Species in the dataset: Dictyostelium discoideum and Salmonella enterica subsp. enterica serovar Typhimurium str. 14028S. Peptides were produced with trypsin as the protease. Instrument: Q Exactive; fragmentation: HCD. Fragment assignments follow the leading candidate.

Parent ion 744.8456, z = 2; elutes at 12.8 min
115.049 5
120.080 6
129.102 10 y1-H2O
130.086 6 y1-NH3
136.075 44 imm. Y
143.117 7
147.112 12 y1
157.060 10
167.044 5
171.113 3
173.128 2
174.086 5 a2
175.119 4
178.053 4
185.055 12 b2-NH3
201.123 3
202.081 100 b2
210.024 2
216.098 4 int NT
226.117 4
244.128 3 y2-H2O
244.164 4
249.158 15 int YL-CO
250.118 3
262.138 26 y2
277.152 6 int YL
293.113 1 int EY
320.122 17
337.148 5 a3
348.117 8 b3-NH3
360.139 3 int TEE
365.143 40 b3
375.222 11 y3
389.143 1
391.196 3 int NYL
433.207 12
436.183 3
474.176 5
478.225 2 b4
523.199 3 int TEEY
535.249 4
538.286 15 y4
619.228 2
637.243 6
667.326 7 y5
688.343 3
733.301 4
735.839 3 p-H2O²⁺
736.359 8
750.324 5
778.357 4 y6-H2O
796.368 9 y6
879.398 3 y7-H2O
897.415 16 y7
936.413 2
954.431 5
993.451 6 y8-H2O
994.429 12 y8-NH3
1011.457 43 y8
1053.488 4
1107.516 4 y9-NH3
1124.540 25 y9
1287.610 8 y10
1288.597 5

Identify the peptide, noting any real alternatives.
SNYLNTEEYIN(deam)K
Posterior probability: 0.99
Alternatives: nothing close

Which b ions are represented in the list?
b2, b3 and b4.

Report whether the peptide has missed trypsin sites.
It has none.

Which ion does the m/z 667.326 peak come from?
m/z 667.326 is assigned as y5, that is, the last 5 residues (EYINK), charge 1+.

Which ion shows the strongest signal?
The ion observed at m/z 202.081 is b2. It represents the first 2 residues (SN), charge 1+.